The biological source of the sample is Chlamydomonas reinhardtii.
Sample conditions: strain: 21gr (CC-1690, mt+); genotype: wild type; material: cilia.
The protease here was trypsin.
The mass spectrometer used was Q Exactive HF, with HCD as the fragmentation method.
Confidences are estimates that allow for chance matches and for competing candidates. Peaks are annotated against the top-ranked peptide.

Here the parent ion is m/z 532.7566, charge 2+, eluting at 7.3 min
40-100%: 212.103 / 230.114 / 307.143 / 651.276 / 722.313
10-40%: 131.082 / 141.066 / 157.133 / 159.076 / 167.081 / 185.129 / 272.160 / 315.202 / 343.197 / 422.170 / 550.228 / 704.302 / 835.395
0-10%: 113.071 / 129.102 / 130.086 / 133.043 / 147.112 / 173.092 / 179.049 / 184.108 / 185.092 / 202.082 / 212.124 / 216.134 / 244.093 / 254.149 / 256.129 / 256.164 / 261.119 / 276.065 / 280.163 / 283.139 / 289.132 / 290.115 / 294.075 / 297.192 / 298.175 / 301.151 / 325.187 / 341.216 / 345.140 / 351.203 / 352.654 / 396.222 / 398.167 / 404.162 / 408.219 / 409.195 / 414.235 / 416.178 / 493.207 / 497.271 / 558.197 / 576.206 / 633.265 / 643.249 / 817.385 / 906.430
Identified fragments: 147.112: y1 +K, 307.143: y2 +C(cam), 422.170: y3 +D, 493.207: y4 +A, 550.228: y5 +G, 651.276: y6 +T, 722.313: y7 +A, 835.395: y8 +L, 906.430: y9 +A, 159.076: b2 +AS, 230.114: b3 +A, 343.197: b4 +L, 414.235: b5 +A, 129.102: y1-H2O, 130.086: y1-NH3, 289.132: y2-H2O, 290.115: y2-NH3, 404.162: y3-H2O, 633.265: y6-H2O, 704.302: y7-H2O, 352.654: y7-H2O^2, 817.385: y8-H2O, 409.195: y8-H2O^2, 141.066: b2-H2O, 212.103: b3-H2O, 325.187: b4-H2O, 396.222: b5-H2O, 497.271: b6-H2O, 131.082: a2, 315.202: a4, 157.133: internal AL-CO, 173.092: internal AT, 185.129: internal AL, 244.093: internal GAD, 254.149: internal SAL-H2O, 256.164: internal ALA, 272.160: internal SAL, 276.065: internal DC(cam), 301.151: internal ATGA, 345.140: internal TGAD, 133.043: imm C(cam)
Assignment: ASALATGADC(cam)K
Probability: 99%
Modified residues: carbamidomethylation on C10; Molecular formula: C42H73N13O17S; Calculated mass: 1063.4968 Da; Error: +1.7 ppm; Matched intensity: 88%; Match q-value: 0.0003; Peptide ends: one end was not made by the enzyme; Order taken from the database: A1-S2